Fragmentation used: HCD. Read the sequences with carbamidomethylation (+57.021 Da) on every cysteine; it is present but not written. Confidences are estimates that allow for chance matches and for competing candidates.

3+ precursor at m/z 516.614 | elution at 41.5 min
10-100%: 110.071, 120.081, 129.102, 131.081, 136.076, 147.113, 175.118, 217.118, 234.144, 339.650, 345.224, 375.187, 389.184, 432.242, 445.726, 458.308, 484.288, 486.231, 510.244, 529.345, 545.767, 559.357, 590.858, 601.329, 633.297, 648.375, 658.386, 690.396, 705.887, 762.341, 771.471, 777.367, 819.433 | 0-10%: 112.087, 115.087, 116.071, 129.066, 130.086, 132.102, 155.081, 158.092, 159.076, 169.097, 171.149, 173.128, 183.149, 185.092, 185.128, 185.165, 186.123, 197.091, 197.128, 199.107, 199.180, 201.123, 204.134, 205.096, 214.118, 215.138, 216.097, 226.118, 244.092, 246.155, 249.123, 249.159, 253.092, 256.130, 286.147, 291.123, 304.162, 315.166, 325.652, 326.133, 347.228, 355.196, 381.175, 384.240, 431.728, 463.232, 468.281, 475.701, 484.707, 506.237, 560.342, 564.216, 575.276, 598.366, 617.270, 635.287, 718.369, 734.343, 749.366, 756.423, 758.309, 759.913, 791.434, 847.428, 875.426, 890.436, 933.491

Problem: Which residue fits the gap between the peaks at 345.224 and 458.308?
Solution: The gap equals 113.084 and corresponds to leucine or isoleucine (L/I), which has a residue mass of 113.084.

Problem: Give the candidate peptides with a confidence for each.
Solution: HDDRGPVLEALVAR
Confidence: 0.99
Alternatives: none

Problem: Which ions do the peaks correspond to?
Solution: [(110.071, "imm. H"), (175.118, "y1"), (705.887, "y13(2+)"), (389.184, "b7(2+)"), (529.345, "y5"), (658.386, "y6"), (510.244, "b9(2+)"), (648.375, "y12(2+)"), (771.471, "y7"), (339.650, "b6(2+)"), (458.308, "y4"), (545.767, "b10(2+)"), (345.224, "y3"), (445.726, "b8(2+)"), (590.858, "y11(2+)"), (777.367, "b7"), (253.092, "b2"), (749.366, "a7"), (158.092, "y1-NH3"), (291.123, "b5(2+)"), (246.155, "y2"), (112.087, "imm. R-NH3"), (564.216, "b5-NH3"), (890.436, "b8")]

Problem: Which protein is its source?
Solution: U5 small nuclear ribonucleoprotein 200 kDa helicase (SNRNP200, O75643), residues 621 to 634.

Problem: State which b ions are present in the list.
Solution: b2, b5, b6, b7, b8, b9 and b10.

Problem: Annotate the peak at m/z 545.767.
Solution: At m/z 545.767 the ion is b10(2+), which denotes the first 10 residues (HDDRGPVLEA), charge 2+.